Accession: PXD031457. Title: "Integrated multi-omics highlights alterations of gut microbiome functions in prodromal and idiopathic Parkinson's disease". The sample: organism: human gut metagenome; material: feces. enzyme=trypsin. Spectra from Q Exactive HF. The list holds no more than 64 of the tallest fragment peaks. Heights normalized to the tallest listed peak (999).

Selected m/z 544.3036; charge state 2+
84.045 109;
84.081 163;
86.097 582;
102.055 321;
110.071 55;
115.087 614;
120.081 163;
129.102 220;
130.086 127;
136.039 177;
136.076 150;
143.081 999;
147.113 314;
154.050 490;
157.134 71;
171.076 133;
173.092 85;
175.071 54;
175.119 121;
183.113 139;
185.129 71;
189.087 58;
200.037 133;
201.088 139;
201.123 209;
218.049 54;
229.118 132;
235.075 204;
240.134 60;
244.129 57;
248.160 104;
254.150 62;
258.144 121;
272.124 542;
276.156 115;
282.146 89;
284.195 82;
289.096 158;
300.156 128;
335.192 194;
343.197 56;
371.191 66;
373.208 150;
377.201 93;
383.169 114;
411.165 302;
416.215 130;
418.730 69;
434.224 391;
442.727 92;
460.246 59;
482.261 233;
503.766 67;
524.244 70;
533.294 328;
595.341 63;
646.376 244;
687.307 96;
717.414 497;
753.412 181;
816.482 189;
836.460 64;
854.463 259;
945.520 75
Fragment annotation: 147.113 y1 | 276.156 y2 | 377.201 y3 | 434.224 y4 | 533.294 y5 | 646.376 y6 | 717.414 y7 | 816.482 y8 | 945.520 y9 | 143.081 b2 | 272.124 b3 | 371.191 b4 | 129.102 y1-H2O | 130.086 y1-NH3 | 258.144 y2-H2O | 416.215 y4-H2O | 115.087 a2 | 244.129 a3 | 343.197 a4 | 157.134 internal AL-CO | 173.092 internal AE-CO | 185.129 internal AL | 201.088 internal AE | 201.123 internal EV-CO | 229.118 internal EV | 282.146 internal AEV-H2O | 284.195 internal VAL | 300.156 internal AEV | 84.045 Imm-E-H2O | 84.081 Imm-K-NH3 | 86.097 Imm-L/I | 102.055 Imm-E
Best match: AAEVALVGTEK
Confidence in the match: 0.99
Mods: none | Theoretical neutral mass: 1086.5921 Da | Error: +0.5 ppm | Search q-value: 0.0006 | Measured neutral mass: 1086.593 Da